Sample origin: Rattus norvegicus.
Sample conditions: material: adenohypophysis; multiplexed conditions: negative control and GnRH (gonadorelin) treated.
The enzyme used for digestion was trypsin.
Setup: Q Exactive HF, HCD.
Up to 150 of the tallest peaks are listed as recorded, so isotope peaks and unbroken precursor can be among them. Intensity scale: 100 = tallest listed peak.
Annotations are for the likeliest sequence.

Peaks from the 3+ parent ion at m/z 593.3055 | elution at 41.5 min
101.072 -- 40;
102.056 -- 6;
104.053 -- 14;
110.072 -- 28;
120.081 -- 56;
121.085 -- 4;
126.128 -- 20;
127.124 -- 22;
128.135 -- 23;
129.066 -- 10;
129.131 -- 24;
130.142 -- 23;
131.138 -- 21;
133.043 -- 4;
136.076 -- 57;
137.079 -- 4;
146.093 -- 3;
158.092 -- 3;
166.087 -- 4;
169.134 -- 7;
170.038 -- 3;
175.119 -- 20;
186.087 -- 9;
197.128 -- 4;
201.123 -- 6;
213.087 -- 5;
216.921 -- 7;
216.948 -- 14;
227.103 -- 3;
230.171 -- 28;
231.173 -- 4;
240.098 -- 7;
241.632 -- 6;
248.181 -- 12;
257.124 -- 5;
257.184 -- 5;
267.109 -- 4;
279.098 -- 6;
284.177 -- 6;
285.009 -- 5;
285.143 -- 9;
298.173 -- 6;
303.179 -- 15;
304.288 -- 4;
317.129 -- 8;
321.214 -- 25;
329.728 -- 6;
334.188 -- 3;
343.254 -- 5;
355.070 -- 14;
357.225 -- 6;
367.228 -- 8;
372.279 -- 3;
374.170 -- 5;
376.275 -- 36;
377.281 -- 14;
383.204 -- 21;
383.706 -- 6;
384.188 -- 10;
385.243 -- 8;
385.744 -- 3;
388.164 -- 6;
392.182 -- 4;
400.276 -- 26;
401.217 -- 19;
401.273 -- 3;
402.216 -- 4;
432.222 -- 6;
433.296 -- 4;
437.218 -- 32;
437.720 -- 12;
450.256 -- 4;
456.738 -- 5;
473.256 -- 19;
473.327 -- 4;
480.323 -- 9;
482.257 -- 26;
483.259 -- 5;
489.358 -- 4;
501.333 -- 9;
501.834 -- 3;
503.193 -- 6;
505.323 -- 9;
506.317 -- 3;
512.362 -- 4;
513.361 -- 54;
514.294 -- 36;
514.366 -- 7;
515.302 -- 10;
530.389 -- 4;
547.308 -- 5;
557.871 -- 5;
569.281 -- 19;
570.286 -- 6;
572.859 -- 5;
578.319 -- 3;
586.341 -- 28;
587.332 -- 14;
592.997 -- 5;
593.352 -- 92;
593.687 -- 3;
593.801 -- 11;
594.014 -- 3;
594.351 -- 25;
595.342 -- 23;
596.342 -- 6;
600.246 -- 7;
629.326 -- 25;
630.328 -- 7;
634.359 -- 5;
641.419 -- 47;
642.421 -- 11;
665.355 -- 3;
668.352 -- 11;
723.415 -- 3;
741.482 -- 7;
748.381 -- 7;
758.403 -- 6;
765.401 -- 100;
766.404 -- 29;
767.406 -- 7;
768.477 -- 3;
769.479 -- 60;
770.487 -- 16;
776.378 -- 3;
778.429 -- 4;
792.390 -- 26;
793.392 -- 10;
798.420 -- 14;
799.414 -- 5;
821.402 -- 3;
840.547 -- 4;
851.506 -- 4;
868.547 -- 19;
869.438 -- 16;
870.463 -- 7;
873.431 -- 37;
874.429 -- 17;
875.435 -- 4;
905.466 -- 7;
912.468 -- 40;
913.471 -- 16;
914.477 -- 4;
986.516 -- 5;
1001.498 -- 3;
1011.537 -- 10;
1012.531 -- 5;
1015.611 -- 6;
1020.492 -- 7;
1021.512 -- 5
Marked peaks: 102.056 immonium E, 110.072 immonium H, 126.128 reporter, 127.124 reporter, 128.135 reporter, 129.131 reporter, 130.142 reporter, 131.138 reporter, 136.076 immonium Y, 137.079 immonium Y M+1, 158.092 y1-NH3, 175.119 y1, 230.171 cleaved tag, 231.173 cleaved tag M+1, 241.632 b2++, 298.173 b3++, 367.228 b1, 383.204 y3-H2O, 384.188 y3-NH3, 392.182 int. DLY, 401.217 y3, 437.218 b5++, 437.720 b5++ M+1, 482.257 b2, 483.259 b2 M+1, 514.294 y4, 515.302 y4 M+1, 595.342 b3, 596.342 b3 M+1, 629.326 y5, 630.328 y5 M+1, 758.403 b4, 792.390 y6, 793.392 y6 M+1, 873.431 b5, 874.429 b5 M+1, 875.435 b5 M+2, 905.466 y7, 986.516 b6, 1020.492 y8
Plausible peptides:
* [TMT6plex]-HDLYDIYDLPER (prob. 99%)
Modifications: a TMT 6/10/11-plex tag on the N-terminus | Elemental formula: C78[13C]4H121N18[15N]O25 | From protein: Zinc finger CCCH type containing 10 (Zc3h10, A0A8I5ZUG4) | Organism: Rattus norvegicus | Measured neutral mass: 1776.895 Da | Residues whose order the peaks leave open: P10-E11
Likely co-fragmented peptide: [TMT6plex]-GIIQQVFPVHEQR/3 at m/z 594.01, with 303.179 y2, 400.276 b2, 432.222 y3, 513.361 b3, 569.281 y4, 641.419 b4, 668.352 y5, 765.401 y6, 769.479 b5, 868.547 b6, 912.468 y7, 1011.537 y8, 1015.611 b7